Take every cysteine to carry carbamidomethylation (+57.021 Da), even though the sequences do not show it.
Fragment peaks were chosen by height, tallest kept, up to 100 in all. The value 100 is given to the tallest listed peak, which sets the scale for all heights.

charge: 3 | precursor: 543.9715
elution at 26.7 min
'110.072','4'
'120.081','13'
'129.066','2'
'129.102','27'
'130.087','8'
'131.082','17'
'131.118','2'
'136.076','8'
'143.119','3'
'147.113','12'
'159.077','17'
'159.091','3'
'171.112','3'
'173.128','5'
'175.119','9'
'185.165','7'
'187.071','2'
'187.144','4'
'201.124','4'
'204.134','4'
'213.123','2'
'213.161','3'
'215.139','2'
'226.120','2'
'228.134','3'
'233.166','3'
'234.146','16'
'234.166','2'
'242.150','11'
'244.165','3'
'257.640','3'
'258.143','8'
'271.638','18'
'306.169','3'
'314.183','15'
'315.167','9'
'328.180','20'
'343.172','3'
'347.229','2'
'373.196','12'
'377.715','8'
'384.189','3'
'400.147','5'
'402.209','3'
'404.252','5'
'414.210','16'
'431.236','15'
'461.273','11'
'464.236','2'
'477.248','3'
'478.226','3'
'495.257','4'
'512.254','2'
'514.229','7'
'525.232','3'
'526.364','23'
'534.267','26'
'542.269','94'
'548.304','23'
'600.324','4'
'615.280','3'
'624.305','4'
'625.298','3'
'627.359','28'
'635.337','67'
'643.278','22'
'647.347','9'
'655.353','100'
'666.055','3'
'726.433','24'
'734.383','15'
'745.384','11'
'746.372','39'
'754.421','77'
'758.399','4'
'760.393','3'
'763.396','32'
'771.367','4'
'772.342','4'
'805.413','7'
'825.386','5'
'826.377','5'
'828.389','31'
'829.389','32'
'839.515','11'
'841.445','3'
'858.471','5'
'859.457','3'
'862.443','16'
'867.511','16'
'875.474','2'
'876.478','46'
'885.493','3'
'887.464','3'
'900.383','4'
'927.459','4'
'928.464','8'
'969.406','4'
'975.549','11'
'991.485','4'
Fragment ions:
655.353: b(5)
542.269: b(4)
754.421: b(6)
635.337: y(7)
876.478: y(9)
746.372: y(8)-NH3
763.396: y(8)
627.359: a(5)
129.102: y(1)-H2O
548.304: y(6)
328.180: b(5)^2
271.638: b(4)^2
414.210: b(3)
234.146: y(2)
867.511: b(7)
147.113: y(1)
373.196: y(8)-H2O^2
242.150: internal QI
975.549: y(10)
461.273: y(5)
839.515: a(7)
745.384: y(8)-H2O
315.167: internal SGGL
258.143: internal GLS
377.715: b(6)^2
130.087: y(1)-NH3
185.165: internal IV-CO
404.252: y(4)
858.471: y(9)-H2O
173.128: internal LS-CO
201.124: internal LS
228.134: internal GGL
213.161: internal IV
859.457: y(9)-NH3
171.112: internal GL
143.119: internal GL-CO
347.229: y(3)
Ranked matches:
* REQQIVIQSSGGLSK, high
Calculated monoisotopic mass: 1628.8846 Da; Share of listed intensity explained: 63%; Cleavages seen: 12 of 14; From protein: Stress-70 protein, mitochondrial (HSPA9, P38646); Protein positions: 541-555; Protein's organism: Homo sapiens; Residues whose order the peaks leave open: R1-Q3

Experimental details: The specimen is from Homo sapiens. How were the ions fragmented? By HCD.